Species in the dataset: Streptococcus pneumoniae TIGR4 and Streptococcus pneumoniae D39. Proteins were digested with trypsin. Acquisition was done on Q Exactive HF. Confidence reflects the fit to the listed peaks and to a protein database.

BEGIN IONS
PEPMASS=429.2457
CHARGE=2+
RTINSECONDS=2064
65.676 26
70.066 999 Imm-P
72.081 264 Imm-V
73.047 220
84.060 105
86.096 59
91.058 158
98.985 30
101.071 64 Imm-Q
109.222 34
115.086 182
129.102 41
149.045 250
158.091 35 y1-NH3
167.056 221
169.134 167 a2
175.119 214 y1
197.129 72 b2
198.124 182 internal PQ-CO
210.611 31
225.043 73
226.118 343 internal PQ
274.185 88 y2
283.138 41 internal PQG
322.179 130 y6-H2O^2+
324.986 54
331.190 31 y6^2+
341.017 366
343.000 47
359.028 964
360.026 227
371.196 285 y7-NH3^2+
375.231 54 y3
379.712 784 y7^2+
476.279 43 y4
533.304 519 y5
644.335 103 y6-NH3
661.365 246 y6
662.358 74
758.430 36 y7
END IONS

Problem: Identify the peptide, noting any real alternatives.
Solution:
1. VPQGTTVR, almost certain, 99%

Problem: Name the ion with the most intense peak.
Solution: The peak at m/z 70.066 is the ion Imm-P, which here means the immonium ion of proline.